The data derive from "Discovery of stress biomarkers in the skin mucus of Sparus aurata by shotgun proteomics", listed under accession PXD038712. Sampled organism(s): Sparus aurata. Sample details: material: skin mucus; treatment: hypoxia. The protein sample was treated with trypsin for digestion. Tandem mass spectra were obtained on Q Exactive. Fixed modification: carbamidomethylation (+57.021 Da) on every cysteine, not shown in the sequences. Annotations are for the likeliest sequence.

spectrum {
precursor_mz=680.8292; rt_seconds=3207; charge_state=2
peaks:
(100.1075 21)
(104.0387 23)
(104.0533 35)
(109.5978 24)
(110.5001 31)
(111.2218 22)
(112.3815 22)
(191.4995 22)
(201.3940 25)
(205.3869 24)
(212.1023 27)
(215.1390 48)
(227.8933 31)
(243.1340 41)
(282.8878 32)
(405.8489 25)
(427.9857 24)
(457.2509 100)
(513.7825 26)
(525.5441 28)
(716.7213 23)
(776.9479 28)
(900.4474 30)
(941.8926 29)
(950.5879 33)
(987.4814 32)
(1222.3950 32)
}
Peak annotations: 104.05 = immonium M, 215.14 = a(2), 243.13 = b(2), 457.25 = y(4), 900.45 = y(9), 987.48 = y(10)
Sequences that fit: {"ELMSGGTLDPQGR": "highly likely, 90%"}
Elemental formula: C55H93N17O21S
Intensity explained: 34%
Backbone bonds with an ion: 4 of 12
Protein: Complement component 5 (c5, A0A671TKG8)
Observed mass: 1359.644 Da
Stretches of unproven order: E1-L2, G5-D9, P10-R13